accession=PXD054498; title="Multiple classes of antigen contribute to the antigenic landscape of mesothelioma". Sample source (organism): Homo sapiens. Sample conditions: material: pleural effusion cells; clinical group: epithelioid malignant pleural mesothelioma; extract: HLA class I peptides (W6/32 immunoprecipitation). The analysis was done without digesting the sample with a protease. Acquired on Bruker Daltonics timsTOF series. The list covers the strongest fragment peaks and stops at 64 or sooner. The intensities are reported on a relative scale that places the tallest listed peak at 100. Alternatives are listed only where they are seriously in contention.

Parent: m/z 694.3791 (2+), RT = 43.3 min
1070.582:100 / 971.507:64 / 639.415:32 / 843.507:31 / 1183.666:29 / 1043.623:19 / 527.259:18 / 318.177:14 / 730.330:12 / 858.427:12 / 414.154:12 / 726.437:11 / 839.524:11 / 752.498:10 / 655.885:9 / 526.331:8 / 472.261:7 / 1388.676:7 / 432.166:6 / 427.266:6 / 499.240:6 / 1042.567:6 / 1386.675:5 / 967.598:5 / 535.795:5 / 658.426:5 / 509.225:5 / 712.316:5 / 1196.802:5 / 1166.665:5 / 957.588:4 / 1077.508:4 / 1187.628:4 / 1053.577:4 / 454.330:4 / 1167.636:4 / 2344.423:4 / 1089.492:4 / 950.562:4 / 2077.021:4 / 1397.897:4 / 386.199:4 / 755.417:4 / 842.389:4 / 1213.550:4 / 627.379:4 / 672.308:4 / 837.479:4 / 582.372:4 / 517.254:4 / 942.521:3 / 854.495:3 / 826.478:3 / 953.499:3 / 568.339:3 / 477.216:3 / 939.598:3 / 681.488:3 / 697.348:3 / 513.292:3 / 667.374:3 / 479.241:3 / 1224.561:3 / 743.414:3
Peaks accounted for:
  318.177 y(2)
  386.199 int(QSLG)
  414.154 b(4)-18
  427.266 int(LGQK)
  432.166 b(4)
  454.330 int(KLVI)
  535.795 b(10)^2+
  658.426 y(5)
  712.316 b(7)-18
  730.330 b(7)
  826.478 y(7)-17
  843.507 y(7)
  858.427 b(8)
  953.499 b(9)-18
  971.507 b(9)
  1043.623 y(9)
  1070.582 b(10)
  1183.666 b(11)
Sequence: SEQSLGQKLVIW
Posterior probability: 0.99
Competing matches: none
Chemical formula: C63H102N16O19 | Source protein: DNA replication licensing factor MCM4 (MCM4, P33991) | Position in protein: 142-153 | Species: Homo sapiens | Neutral mass: 1386.744 Da